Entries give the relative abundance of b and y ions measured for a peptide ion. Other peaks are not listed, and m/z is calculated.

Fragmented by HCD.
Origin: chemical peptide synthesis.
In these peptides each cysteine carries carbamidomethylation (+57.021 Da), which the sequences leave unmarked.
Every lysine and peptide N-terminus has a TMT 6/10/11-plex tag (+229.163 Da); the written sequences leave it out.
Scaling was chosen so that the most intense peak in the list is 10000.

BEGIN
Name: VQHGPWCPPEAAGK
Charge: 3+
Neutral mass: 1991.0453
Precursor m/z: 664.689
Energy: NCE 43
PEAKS
297.6817 (4099) = b3++
326.1924 (5200) = b4++
329.2386 (5801) = b1
374.7188 (1300) = b5++
376.2757 (4299) = y1
401.2370 (400) = y6++
433.2972 (5098) = y2
449.7634 (600) = y7++
457.2972 (10000) = b2
467.7585 (300) = b6++
504.3343 (3601) = y3
547.7738 (300) = b7++
575.3714 (3899) = y4
594.3561 (2600) = b3
651.3776 (3301) = b4
704.4140 (1300) = y5
748.4304 (200) = b5
801.4668 (1899) = y6
898.5195 (800) = y7
END

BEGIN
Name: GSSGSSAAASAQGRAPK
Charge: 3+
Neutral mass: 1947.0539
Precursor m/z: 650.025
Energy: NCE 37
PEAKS
237.1679 (700) = y2++
272.6864 (100) = y3++
287.1917 (1899) = b1
350.7370 (200) = y4++
374.2237 (1500) = b2
376.2757 (3000) = y1
379.2477 (600) = y5++
443.2770 (400) = y6++
461.2557 (1000) = b3
473.3285 (10000) = y2
478.7956 (500) = y7++
518.2772 (1100) = b4
522.3116 (600) = y8++
544.3656 (3899) = y3
557.8301 (600) = y9++
593.3487 (700) = y10++
605.3092 (1600) = b5
628.8672 (600) = y11++
672.3833 (800) = y12++
692.3412 (3301) = b6
700.4667 (100) = y4
702.8551 (2700) = b14++
715.8993 (600) = y13++
738.3737 (700) = b15++
744.4100 (1200) = y14++
757.4882 (700) = y5
763.3784 (4399) = b7
786.9000 (300) = b16++
787.9260 (1300) = y15++
831.4421 (1200) = y16++
834.4155 (3701) = b8
885.5468 (600) = y6
905.4526 (2200) = b9
956.5839 (700) = y7
992.4846 (1400) = b10
1043.6160 (1400) = y8
1063.5217 (900) = b11
1114.6531 (1300) = y9
1185.6902 (1100) = y10
1191.5803 (400) = b12
1248.6018 (400) = b13
1256.7273 (600) = y11
1343.7593 (500) = y12
1430.7913 (300) = y13
1487.8127 (300) = y14
1574.8448 (100) = y15
END

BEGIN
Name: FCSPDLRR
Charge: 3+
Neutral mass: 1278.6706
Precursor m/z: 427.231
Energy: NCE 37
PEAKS
166.1137 (200) = y2++
175.1190 (4299) = y1
222.6557 (10000) = y3++
328.6956 (400) = y5++
331.2201 (100) = y2
372.2116 (200) = y6++
377.2386 (1899) = b1
444.3041 (400) = y3
452.2269 (400) = y7++
537.2693 (1700) = b2
624.3013 (1100) = b3
656.3839 (200) = y5
836.3810 (1801) = b5
END

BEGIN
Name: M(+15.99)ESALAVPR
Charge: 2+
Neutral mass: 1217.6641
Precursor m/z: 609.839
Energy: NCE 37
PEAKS
175.1190 (8037) = y1
272.1717 (10000) = y2
371.2401 (1608) = y3
377.2056 (1250) = b1
506.2482 (893) = b2
555.3613 (1786) = y5
593.2802 (357) = b3
626.3984 (5181) = y6
664.3173 (4106) = b4
777.4014 (4106) = b5
842.4730 (9106) = y8
848.4385 (6963) = b6
947.5070 (2322) = b7
END

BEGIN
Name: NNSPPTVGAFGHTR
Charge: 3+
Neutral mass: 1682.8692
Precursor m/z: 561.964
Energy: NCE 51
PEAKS
175.1190 (2800) = y1
207.1164 (300) = y3++
235.6271 (200) = y4++
276.1666 (1000) = y2
344.2131 (6802) = b1
413.2256 (900) = y3
458.2561 (10000) = b2
470.2470 (1200) = y4
545.2881 (7500) = b3
617.3154 (700) = y5
642.3409 (300) = b4
688.3525 (400) = y6
739.3936 (200) = b5
745.3740 (1400) = y7
840.4413 (200) = b6
844.4424 (400) = y8
945.4901 (300) = y9
1042.5428 (100) = y10
END

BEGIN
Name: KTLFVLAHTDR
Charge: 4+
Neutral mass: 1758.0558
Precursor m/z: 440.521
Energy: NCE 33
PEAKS
175.1190 (1899) = y1
264.6299 (2500) = y4++
290.1459 (400) = y2
294.2177 (100) = b1++
300.1484 (700) = y5++
344.7415 (700) = b2++
356.6905 (300) = y6++
391.1936 (3000) = y3
401.2836 (4600) = b3++
474.8178 (10000) = b4++
524.3520 (8398) = b5++
528.2525 (2600) = y4
528.9886 (200) = b10+++
580.8940 (3201) = b6++
599.2896 (2200) = y5
616.4125 (1100) = b7++
712.3737 (700) = y6
948.6282 (200) = b4
END

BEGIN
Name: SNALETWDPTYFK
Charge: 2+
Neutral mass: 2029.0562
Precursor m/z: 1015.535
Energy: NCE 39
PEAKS
317.2022 (2100) = b1
376.2757 (5298) = y1
431.2452 (3799) = b2
502.2823 (6001) = b3
523.3442 (3601) = y2
615.3663 (4099) = b4
686.4075 (2000) = y3
744.4089 (4700) = b5
787.4551 (600) = y4
845.4566 (2600) = b6
884.5079 (10000) = y5
999.5349 (1000) = y6
1031.5359 (500) = b7
1146.5629 (4199) = b8
1185.6141 (400) = y7
1286.6619 (300) = y8
1344.6633 (100) = b10
1415.7045 (200) = y9
END

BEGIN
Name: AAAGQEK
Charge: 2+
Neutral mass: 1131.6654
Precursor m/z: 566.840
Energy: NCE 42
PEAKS
301.2073 (8301) = b1
372.2444 (10000) = b2
376.2757 (8999) = y1
443.2816 (4700) = b3
500.3030 (2400) = b4
505.3183 (4700) = y2
628.3616 (4900) = b5
690.3984 (5498) = y4
757.4042 (3101) = b6
761.4355 (6201) = y5
832.4726 (6499) = y6
END

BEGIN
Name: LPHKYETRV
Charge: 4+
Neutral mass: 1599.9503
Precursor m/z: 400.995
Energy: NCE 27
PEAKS
118.0863 (200) = y1
274.1874 (100) = y2
289.1866 (6802) = b3++
312.2128 (4600) = b4+++
334.1741 (300) = y5++
343.2543 (6299) = b1
366.5672 (900) = b5+++
375.2350 (2200) = y3
409.5815 (1300) = b6+++
420.2417 (1000) = y8+++
440.3070 (4099) = b2
467.8156 (1000) = b4++
495.2977 (100) = b8+++
504.2776 (1801) = y4
512.8030 (10000) = y6++
577.3660 (200) = b3
581.3325 (1500) = y7++
629.8589 (300) = y8++
667.3409 (5298) = y5
END

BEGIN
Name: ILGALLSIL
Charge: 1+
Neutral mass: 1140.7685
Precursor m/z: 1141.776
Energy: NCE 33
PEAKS
343.2543 (4399) = b1
456.3383 (3201) = b2
513.3598 (3000) = b3
584.3969 (8398) = b4
697.4810 (10000) = b5
810.5651 (7100) = b6
897.5970 (6602) = b7
1010.6812 (2300) = b8
END